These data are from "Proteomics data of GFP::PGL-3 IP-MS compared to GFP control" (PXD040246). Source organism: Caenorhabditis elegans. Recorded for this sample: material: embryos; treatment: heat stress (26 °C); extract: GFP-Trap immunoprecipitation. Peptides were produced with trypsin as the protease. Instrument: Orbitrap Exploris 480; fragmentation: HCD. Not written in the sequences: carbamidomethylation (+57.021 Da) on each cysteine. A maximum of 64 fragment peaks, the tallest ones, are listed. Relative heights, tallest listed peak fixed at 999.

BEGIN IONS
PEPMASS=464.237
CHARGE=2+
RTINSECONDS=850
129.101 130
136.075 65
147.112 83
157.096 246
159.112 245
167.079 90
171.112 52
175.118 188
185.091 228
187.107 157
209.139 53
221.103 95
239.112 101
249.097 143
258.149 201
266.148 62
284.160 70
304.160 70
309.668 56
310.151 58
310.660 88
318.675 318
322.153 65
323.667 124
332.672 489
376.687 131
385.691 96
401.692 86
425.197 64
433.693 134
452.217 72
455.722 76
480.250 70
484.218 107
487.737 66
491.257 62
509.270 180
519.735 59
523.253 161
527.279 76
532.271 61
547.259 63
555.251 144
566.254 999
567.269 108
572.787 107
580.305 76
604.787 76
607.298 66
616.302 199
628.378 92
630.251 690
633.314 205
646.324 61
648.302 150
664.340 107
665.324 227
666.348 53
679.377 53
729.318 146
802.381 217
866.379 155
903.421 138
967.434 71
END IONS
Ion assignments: 147.11 y1 | 509.27 y4 | 580.31 y5 | 679.38 y6 | 249.10 b2 | 547.26 b5 | 129.10 y1-H2O | 491.26 y4-H2O | 221.10 a2 | 455.72 parent-NH3^2 | 136.08 immonium Y
Interpretation: [Gln->pyro-Glu]-QHVAQYAK (prob. 0.90)
Elemental formula: C42H62N12O12 | Calculated monoisotopic mass: 926.4610 Da | Backbone bonds with an ion: 5 of 7 | From protein: Cohesin subunit scc-3 (scc-3, Q19555) | Residues: 869-876 | Species: Caenorhabditis elegans | Residues whose order the peaks leave open: Q1-H2, Y6-A7